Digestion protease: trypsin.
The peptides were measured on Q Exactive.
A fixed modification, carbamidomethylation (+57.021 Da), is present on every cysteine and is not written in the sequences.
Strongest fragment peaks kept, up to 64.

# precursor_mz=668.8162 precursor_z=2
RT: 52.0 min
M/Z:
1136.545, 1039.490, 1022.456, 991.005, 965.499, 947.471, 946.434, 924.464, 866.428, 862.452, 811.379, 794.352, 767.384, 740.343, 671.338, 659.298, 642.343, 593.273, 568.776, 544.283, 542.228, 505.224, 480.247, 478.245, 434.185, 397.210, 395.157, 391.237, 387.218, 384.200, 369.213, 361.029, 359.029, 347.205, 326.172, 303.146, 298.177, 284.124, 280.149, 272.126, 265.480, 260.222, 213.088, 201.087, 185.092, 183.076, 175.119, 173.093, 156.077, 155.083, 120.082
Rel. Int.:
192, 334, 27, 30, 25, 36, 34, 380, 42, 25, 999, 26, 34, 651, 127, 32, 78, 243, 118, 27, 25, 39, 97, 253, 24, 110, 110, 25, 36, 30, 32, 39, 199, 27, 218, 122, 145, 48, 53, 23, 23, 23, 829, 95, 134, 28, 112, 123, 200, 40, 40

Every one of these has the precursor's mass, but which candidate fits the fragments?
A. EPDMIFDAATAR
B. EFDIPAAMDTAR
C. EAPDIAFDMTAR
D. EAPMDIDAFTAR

Answer: C

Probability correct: 99%
Ions assigned: 120.082 F immonium, 173.093 a(2), 175.119 y(1), 183.076 b(2)-H2O, 185.092 int(PD-CO), 201.087 b(2), 213.088 int(PD), 284.124 int(APD), 326.172 int(PDI), 347.205 y(3), 395.157 b(4)-H2O, 397.210 int(APDI), 478.245 y(4), 568.776 y(10)++, 593.273 y(5), 740.343 y(6), 794.352 y(7)-NH3, 811.379 y(7), 924.464 y(8), 1022.456 y(9)-NH3, 1039.490 y(9), 1136.545 y(10)